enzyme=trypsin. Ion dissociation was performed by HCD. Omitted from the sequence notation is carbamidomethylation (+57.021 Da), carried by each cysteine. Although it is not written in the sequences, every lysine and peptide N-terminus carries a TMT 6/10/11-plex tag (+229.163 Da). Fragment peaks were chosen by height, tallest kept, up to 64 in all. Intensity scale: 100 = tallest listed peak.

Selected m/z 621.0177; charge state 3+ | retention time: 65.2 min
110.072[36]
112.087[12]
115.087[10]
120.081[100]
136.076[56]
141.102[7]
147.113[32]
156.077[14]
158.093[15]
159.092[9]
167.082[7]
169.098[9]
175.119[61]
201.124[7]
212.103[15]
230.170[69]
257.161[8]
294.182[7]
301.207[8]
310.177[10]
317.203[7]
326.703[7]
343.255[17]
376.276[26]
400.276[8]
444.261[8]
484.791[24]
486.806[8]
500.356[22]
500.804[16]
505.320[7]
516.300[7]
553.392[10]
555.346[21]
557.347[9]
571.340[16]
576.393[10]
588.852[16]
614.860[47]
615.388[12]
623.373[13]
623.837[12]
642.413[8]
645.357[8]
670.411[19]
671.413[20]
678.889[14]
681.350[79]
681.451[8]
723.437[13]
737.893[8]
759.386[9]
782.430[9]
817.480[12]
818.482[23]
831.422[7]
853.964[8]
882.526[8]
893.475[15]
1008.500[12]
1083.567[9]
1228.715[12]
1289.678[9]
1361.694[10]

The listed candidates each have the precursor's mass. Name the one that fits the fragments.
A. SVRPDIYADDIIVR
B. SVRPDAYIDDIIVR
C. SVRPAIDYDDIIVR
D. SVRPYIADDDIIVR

C; SVRPAIDYDDIIVR. How many b and y ions does each candidate match? 9 for A, 9 for B, 12 for C and 9 for D.

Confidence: 0.99
Ion assignments:
immonium R-NH3 112.087
immonium Y 136.076
y1-NH3 158.093
y1 175.119
intact tag 230.170
y2-NH3 257.161
b1 317.203
b4-NH3^2 326.703
b7^2 484.791
y4 500.356
b3-NH3 555.346
y5 615.388
b9^2 623.837
b10^2 681.350
b5-NH3 723.437
b11^2 737.893
y7 893.475
y8 1008.500
y11 1289.678
b10 1361.694